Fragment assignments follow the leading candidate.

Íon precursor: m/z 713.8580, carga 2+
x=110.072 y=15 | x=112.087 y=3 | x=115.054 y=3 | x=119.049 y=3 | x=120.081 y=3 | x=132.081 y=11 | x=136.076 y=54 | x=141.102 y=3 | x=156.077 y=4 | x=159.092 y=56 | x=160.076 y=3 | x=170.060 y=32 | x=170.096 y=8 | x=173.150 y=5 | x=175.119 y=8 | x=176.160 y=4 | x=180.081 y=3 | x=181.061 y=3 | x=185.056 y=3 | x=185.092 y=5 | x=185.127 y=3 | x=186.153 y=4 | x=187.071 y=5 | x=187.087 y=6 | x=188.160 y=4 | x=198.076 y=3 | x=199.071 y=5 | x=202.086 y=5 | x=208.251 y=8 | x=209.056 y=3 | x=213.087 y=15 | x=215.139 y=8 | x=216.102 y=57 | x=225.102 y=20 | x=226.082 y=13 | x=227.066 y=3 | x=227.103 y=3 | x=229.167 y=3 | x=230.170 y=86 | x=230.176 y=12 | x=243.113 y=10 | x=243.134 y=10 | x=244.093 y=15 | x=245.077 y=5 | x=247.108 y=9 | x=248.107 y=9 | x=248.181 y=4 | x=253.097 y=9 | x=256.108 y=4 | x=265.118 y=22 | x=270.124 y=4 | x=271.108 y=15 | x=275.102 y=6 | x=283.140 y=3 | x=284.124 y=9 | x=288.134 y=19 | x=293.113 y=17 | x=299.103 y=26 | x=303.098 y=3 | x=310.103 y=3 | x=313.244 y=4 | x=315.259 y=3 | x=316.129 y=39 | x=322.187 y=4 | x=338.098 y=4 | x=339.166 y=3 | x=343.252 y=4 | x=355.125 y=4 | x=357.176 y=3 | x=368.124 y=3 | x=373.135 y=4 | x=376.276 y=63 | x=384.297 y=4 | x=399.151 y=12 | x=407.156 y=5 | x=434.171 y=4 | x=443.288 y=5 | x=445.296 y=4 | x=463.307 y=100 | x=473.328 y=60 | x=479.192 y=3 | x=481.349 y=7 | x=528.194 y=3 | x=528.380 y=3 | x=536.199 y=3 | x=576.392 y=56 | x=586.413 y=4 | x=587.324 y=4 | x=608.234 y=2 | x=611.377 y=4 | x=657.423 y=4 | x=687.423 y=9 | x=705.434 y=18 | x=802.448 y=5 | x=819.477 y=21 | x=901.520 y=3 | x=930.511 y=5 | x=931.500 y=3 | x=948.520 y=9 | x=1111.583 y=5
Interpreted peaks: immonium Y (136.076), immonium W (159.092), whole tag (230.170), a2 (288.134), b2 (316.129), internal NEL-H2O (339.166), internal ENE-H2O (355.125), internal NEL (357.176), internal ENE (373.135), y1 (376.276), internal YEN (407.156), y2-H2O (445.296), y2 (463.307), b3 (479.192), internal EYEN (536.199), y3 (576.392), b4 (608.234), y4-H2O (687.423), y4 (705.434), y5-NH3 (802.448), y5 (819.477), y6-H2O (930.511), y6-NH3 (931.500), y6 (948.520), y7 (1111.583)
Candidate: WEYENELSK[TMT6plex] [very high]
Chemical formula: C62[13C]4H96N13[15N]O21
Share of listed intensity explained: 48%
Backbone bonds with an ion: 7 of 8
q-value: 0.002
Protein match: Desmoplakin (DSP, P15924)
Precursor neutral mass: 1425.701 Da

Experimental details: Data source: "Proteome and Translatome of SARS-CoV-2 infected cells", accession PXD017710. The specimen is from Homo sapiens. Sample details: run type: fraction series; material: cells; fraction: 1. Enzymatic digestion was performed using trypsin. Mass spectrometer: Q Exactive HF. Fragmentation method: HCD.